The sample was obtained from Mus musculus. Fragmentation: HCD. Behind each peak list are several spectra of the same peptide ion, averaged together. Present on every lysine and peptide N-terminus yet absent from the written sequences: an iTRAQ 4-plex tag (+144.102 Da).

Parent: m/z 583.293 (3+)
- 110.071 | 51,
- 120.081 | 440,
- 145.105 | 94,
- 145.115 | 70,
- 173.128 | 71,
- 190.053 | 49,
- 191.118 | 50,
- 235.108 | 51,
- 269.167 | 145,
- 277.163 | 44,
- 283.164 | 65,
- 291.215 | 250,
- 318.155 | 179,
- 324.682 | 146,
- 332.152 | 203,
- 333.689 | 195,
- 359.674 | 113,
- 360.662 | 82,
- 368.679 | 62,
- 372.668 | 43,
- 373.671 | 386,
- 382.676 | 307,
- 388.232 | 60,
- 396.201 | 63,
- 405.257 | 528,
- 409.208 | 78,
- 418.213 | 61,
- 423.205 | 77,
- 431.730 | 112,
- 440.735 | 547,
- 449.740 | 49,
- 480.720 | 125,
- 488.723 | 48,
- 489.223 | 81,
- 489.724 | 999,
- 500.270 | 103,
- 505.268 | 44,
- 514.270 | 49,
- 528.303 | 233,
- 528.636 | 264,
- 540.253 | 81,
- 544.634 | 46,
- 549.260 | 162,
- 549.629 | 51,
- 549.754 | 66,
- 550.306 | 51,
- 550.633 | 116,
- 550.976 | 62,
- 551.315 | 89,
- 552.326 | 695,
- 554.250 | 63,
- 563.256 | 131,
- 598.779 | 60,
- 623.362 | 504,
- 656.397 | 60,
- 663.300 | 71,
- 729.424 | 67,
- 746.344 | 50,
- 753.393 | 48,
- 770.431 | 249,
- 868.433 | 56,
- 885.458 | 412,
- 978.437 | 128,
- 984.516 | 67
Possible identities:
1. IS(ph)THTVDFAFNK - 0.75
2. IST(ph)HTVDFAFNK - 0.25
The fragments leave the site open.
Species: Mus musculus
Assignments, taking the likeliest candidate: imm(H) 110.071 | imm(F) 120.081 | b4-H3PO4++ 283.164 | y1+ 291.215 | b4++ 332.152 | b5-H3PO4++ 333.689 | b5-H2O++ 373.671 | b5++ 382.676 | y2-NH3+ 388.232 | y2+ 405.257 | b6-H2O++ 423.205 | b7-H3PO4++ 440.735 | b7-H2O++ 480.720 | b7++ 489.724 | b8-H3PO4++ 514.270 | parent-H3PO4+++ 550.633 | parent-H3PO4+++ isotope 550.976 | parent-H3PO4+++ 2nd isotope 551.315 | y3+ 552.326 | b8-H2O++ 554.250 | b8++ 563.256 | b9++ 598.779 | y4+ 623.362 | b4+ 663.300 | y5+ 770.431 | y6-NH3+ 868.433 | y6+ 885.458 | b7+ 978.437